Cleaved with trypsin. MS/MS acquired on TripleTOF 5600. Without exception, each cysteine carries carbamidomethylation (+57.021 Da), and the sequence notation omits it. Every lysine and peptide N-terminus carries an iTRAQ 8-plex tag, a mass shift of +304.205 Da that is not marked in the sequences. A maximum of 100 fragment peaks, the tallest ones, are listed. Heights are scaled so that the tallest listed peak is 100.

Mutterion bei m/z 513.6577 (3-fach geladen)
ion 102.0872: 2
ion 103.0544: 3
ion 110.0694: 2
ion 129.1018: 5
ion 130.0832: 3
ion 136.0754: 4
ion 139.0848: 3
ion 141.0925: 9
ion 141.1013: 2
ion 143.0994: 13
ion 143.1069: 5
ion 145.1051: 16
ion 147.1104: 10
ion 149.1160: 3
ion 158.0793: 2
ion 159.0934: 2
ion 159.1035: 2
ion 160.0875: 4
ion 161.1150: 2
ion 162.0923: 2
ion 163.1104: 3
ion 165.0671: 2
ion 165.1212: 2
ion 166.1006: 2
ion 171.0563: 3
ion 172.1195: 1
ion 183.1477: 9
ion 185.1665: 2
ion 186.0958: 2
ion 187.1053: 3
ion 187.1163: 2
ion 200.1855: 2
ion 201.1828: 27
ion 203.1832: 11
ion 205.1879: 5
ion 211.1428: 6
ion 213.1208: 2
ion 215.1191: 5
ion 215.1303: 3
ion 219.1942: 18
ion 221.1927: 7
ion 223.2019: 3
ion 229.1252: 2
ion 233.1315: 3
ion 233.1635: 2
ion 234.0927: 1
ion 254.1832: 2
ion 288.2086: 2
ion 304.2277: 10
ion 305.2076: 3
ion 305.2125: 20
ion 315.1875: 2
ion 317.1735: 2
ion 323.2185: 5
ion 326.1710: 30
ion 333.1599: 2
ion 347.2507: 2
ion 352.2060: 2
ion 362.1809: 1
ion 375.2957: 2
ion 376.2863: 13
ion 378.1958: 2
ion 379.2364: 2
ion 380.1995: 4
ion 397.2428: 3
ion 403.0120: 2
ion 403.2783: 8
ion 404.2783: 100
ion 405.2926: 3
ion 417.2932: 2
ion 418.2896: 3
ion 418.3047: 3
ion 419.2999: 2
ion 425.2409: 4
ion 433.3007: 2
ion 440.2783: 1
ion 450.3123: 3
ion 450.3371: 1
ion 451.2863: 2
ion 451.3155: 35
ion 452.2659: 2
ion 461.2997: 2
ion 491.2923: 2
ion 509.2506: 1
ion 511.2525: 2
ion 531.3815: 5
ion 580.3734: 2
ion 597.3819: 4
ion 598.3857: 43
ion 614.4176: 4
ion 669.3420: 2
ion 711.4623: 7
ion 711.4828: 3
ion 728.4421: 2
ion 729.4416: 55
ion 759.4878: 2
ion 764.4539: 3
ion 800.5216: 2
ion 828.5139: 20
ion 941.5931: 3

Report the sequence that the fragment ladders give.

Given a precursor m/z of 513.6577 and a charge of 3+, the neutral mass equals 1537.951 Da.

Start at 19.018 (water plus a proton) and follow the y series from the C-terminus:
y1 451.3155: +432.2977 = K(+304.21)
y2 598.3857: +147.0702 = F
y3 711.4623: +113.0766 = L/I
Step from the final y ion to the whole peptide (MH+): 827.50 = a stretch of undetermined residues

b ladder from the N-terminus, baseline proton = 1.007:
b1 404.2783: +403.2710 = V with the terminal +304.21
b3 614.4176: +210.1393 = a gap consistent with L/I + P
b4 729.4416: +115.0240 = D
b5 828.5139: +99.0723 = V
b6 941.5931: +113.0792 = L/I
Beyond the last b ion, up to the whole peptide (MH+, less water): 579.35 = a gap consistent with F + K(+304.21), or K(+304.21) + M(+15.99)

From these steps alone: V<gap 210.1393>DVLFK. L = Leu or Ile.

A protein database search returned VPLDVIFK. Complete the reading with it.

210.1393 = PL (calculated 210.137)
The peptide's calculated mass is 1537.969 Da.

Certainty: firm
Fragment ions:
  451.3155 y1+
  598.3857 y2+
  711.4623 y3+
  379.2364 y7+++
  404.2783 b1+
  614.4176 b3+
  729.4416 b4+
  828.5139 b5+
  941.5931 b6+
  580.3734 y2-H2O+
  376.2863 a1+
  183.1477 int PL-CO
  211.1428 int PL
  326.1710 int PLD
  425.2409 int PLDV
  305.2125 whole tag